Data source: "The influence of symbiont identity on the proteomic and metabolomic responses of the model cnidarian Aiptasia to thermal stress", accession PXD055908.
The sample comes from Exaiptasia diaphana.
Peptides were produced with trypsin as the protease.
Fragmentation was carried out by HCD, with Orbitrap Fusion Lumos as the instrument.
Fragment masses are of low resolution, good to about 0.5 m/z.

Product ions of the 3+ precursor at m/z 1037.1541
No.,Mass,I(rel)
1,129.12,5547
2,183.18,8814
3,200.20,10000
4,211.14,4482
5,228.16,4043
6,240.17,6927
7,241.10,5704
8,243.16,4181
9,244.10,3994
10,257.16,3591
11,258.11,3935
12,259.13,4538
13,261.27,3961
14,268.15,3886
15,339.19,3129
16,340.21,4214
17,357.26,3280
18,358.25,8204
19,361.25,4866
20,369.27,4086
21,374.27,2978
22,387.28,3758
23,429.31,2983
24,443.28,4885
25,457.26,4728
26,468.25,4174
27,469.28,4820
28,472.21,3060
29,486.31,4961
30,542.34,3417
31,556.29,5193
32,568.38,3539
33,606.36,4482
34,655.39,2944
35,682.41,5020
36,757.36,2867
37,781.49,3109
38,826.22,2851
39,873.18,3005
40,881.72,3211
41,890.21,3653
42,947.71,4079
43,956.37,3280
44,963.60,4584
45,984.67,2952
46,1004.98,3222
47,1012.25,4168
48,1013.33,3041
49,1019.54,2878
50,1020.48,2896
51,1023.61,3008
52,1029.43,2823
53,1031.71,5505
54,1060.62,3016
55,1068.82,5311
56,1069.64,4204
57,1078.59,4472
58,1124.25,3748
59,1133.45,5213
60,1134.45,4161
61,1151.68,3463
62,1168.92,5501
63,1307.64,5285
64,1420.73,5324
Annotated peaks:
mz,ion
261.27,y2 +NK
374.27,y3 +L
568.38,y4 +H(+57.02)
682.41,y5 +N
781.49,y6 +V
1023.61,y8 +NK
1151.68,y9 +Q
826.22,y13(2+)
890.21,y14(2+) +Q
947.71,y15(2+) +D
1012.25,y16(2+) +E
1068.82,y17(2+) +L
1133.45,y18(2+) +E
1168.92,y19(2+) +A
228.16,b2 +QV
357.26,b3 +E
486.31,b4 +E
129.12,y1-H2O
243.16,y2-H2O
757.36,b6-NH3
200.20,a2
Candidate peptides:
#1 QVEEQC(+57.02)AELEDQLQEEQNKVNH(+57.02)LNK, 90%
Monoisotopic mass: 3108.4418 Da
Matched intensity: 33%
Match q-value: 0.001
Observed mass: 3108.440 Da
Residues the ladder does not order: Q1-V2, Q5-C6, L13-E16, N18-K19, N24-K25